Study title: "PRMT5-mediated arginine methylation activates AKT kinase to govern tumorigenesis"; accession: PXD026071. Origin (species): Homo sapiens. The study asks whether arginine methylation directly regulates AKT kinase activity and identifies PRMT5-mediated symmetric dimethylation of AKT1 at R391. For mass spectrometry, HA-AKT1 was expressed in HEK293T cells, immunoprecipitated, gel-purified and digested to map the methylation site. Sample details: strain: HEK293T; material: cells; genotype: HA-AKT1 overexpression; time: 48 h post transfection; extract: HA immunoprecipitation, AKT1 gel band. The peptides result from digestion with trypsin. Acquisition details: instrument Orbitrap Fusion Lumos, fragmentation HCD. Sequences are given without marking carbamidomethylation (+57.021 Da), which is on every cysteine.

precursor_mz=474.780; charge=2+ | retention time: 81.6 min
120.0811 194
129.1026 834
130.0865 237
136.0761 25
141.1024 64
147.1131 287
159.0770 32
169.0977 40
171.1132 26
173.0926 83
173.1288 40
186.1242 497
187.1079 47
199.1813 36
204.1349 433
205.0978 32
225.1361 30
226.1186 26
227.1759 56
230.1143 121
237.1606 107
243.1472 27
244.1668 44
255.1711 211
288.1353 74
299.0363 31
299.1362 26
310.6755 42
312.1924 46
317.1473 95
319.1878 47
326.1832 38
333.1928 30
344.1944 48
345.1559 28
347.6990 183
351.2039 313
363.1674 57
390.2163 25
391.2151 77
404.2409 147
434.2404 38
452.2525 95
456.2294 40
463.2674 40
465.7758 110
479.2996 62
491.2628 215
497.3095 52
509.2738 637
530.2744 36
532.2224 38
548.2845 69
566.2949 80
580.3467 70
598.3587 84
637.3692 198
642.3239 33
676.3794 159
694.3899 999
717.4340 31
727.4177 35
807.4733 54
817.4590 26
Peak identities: 147.1131 y1+, 204.1349 y2+, 351.2039 y3+, 452.2525 y4+, 509.2738 y5+, 637.3692 y6+, 319.1878 y6++, 694.3899 y7+, 347.6990 y7++, 807.4733 y8+, 404.2409 y8++, 255.1711 b2+, 312.1924 b3+, 497.3095 b5+, 598.3587 b6+, 129.1026 y1-H2O+, 130.0865 y1-NH3+, 186.1242 y2-H2O+, 187.1079 y2-NH3+, 333.1928 y3-H2O+, 434.2404 y4-H2O+, 491.2628 y5-H2O+, 310.6755 y6-NH3++, 676.3794 y7-H2O+, 237.1606 b2-H2O+, 479.2996 b5-H2O+, 580.3467 b6-H2O+, 727.4177 b7-H2O+, 227.1759 a2+, 465.7758 precursor-H2O++, 159.0770 internal GT, 171.1132 internal LG, 205.0978 internal FG, 243.1472 internal GKG, 344.1944 internal GKGT, 363.1674 internal GTFG, 120.0811 F immonium
Sequences that fit:
1) (+27.99)-LLGKGTFGK: 90%
Chemical formula: C44H73N11O12 | Cleavages seen: 8 of 8 | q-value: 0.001 | Residues whose order the peaks leave open: none